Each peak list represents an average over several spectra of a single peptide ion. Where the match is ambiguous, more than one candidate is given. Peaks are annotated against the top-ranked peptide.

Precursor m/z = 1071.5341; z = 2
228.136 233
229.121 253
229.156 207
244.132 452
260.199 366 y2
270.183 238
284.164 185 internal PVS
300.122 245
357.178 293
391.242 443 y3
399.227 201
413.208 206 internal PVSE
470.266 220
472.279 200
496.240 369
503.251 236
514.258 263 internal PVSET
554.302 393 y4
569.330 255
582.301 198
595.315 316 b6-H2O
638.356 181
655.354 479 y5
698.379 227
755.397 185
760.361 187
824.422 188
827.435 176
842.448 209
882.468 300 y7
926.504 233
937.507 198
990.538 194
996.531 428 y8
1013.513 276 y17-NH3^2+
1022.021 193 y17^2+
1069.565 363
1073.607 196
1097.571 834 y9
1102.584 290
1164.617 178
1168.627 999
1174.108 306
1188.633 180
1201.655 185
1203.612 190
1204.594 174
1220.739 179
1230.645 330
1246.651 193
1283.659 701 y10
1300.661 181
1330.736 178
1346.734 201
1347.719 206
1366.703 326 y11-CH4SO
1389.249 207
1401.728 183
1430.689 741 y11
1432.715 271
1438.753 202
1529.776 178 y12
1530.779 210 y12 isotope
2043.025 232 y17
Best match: VPVSETVM(ox)WTNNITYMLK [very strong, 99%]
PTMs: oxidation on M8
Chemical formula: C96H152N22O29S2
Backbone bonds with an ion: 11 of 17
From protein: Ferrienterobactin receptor (fepA, P05825)
Residues: 594-611
Order taken from the database: P2-T6, N12-I13, L17-K18

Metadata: organism=Escherichia coli. Peptides were fragmented with HCD.